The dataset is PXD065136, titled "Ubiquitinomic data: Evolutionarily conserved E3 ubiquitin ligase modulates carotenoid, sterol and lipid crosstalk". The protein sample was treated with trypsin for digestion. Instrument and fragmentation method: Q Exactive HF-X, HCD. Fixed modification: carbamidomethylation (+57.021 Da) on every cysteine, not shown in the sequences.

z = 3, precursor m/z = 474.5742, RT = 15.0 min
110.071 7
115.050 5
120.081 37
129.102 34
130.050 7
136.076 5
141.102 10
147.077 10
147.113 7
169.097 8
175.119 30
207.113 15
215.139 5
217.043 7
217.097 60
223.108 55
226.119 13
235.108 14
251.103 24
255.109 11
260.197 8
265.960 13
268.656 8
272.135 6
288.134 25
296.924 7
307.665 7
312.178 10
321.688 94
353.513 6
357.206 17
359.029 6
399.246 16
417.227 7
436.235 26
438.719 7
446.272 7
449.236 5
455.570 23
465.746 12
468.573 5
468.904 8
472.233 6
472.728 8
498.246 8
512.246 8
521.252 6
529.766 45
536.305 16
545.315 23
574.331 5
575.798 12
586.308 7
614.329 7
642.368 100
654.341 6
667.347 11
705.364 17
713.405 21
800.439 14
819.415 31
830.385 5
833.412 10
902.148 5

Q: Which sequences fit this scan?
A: SYLPQQQQHHR - firm, 99%

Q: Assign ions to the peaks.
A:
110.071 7 H immonium
115.050 5 unknown
120.081 37 unknown
129.102 34 unknown
130.050 7 unknown
136.076 5 Y immonium
141.102 10 unknown
147.077 10 unknown
147.113 7 unknown
169.097 8 unknown
175.119 30 y1
207.113 15 unknown
215.139 5 unknown
217.043 7 unknown
217.097 60 unknown
223.108 55 a2
226.119 13 unknown
235.108 14 unknown
251.103 24 b2
255.109 11 unknown
260.197 8 unknown
265.960 13 unknown
268.656 8 unknown
272.135 6 unknown
288.134 25 unknown
296.924 7 unknown
307.665 7 unknown
312.178 10 y2
321.688 94 unknown
353.513 6 y8+++
357.206 17 unknown
359.029 6 unknown
399.246 16 unknown
417.227 7 unknown
436.235 26 unknown
438.719 7 unknown
446.272 7 unknown
449.236 5 y3
455.570 23 unknown
465.746 12 unknown
468.573 5 p-H2O+++
468.904 8 p-H2O+++ 13C
472.233 6 unknown
472.728 8 y7-NH3++
498.246 8 unknown
512.246 8 unknown
521.252 6 y8-NH3++
529.766 45 y8++
536.305 16 unknown
545.315 23 unknown
574.331 5 unknown
575.798 12 unknown
586.308 7 y9++
614.329 7 unknown
642.368 100 unknown
654.341 6 unknown
667.347 11 unknown
705.364 17 unknown
713.405 21 unknown
800.439 14 unknown
819.415 31 unknown
830.385 5 unknown
833.412 10 y6
902.148 5 unknown